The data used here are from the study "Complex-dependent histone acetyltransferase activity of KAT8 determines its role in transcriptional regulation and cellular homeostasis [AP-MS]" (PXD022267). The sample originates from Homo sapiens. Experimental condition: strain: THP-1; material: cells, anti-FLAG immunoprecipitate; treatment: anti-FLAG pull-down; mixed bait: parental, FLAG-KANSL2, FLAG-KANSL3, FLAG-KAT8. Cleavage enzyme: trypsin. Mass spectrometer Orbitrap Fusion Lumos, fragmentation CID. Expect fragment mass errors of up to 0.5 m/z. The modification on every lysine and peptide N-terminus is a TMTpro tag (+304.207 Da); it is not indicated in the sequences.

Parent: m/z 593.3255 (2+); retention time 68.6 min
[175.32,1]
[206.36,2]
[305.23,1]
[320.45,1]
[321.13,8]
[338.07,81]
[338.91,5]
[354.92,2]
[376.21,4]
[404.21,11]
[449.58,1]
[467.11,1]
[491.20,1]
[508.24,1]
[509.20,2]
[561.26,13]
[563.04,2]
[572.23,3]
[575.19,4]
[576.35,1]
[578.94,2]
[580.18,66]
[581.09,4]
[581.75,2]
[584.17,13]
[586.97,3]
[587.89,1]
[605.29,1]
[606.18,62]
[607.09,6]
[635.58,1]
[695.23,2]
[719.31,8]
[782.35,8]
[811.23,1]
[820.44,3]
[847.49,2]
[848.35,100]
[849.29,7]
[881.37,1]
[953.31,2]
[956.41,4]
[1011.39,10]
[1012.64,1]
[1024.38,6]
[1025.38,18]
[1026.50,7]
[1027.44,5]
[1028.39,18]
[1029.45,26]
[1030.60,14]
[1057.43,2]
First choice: VSDLEYR (99%)
Chemical formula: C46[13C]7H85N11[15N]2O17
Theoretical neutral mass: 1184.6362 Da
Precursor error: +0.2 ppm
Share of listed intensity explained: 71%
Bonds covered: 5 of 6
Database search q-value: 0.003
Protein match: KAT8 regulatory NSL complex subunit 1 (KANSL1, Q7Z3B3)
Observed mass: 1184.636 Da
Order not shown by the fragments: S2-D3
Peak annotations:
m/z 321.13: y2-NH3
m/z 338.07: y2
m/z 376.21: a1
m/z 404.21: b1
m/z 467.11: y3
m/z 580.18: y4
m/z 581.09: y4 iso1
m/z 584.17: p-H2O^2
m/z 606.18: b3
m/z 607.09: b3 iso1
m/z 719.31: b4
m/z 782.35: y6
m/z 820.44: a5
m/z 848.35: b5
m/z 849.29: b5 iso1
m/z 1011.39: b6